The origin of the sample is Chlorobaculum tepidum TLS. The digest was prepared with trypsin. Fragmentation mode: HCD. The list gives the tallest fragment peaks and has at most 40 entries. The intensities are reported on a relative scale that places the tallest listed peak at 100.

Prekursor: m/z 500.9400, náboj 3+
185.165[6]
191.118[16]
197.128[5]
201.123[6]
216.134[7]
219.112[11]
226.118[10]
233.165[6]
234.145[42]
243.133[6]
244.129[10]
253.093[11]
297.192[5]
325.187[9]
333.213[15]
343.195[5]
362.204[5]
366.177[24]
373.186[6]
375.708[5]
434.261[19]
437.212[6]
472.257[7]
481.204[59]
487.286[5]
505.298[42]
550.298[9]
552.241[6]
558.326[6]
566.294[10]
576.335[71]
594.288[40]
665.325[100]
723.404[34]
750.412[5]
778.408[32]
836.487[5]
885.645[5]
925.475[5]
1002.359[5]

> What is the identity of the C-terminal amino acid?
The residue is lysine (K).

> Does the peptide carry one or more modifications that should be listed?
None to report.

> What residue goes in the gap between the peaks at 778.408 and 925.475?
Gap of 147.067 observed, consistent with residue mass 147.068 for phenylalanine (F).

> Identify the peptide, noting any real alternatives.
1) DIHDIALFAATVSK (confidence 99%)

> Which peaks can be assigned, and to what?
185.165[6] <unknown>
191.118[16] <int. FA-CO>
197.128[5] <unknown>
201.123[6] <a2+>
216.134[7] <y2-H2O+>
219.112[11] <int. FA>
226.118[10] <int. AAT-H2O>
233.165[6] <unknown>
234.145[42] <y2+>
243.133[6] <unknown>
244.129[10] <int. AAT>
253.093[11] <int. HD>
297.192[5] <unknown>
325.187[9] <unknown>
333.213[15] <y3+>
343.195[5] <int. AATV>
362.204[5] <y7++>
366.177[24] <b3+>
373.186[6] <unknown>
375.708[5] <unknown>
434.261[19] <y4+>
437.212[6] <int. HDIA>
472.257[7] <unknown>
481.204[59] <b4+>
487.286[5] <y5-H2O+>
505.298[42] <y5+>
550.298[9] <unknown>
552.241[6] <unknown>
558.326[6] <y6-H2O+>
566.294[10] <a5+>
576.335[71] <y6+>
594.288[40] <b5+>
665.325[100] <b6+>
723.404[34] <y7+>
750.412[5] <a7+>
778.408[32] <b7+>
836.487[5] <y8+>
885.645[5] <unknown>
925.475[5] <b8+>
1002.359[5] <unknown>

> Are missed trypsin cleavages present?
No missed sites.

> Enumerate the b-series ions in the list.
b3, b4, b5, b6, b7 and b8.

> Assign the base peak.
m/z 665.325 is labelled b6+, which refers to the first 6 residues (DIHDIA), charge 1+.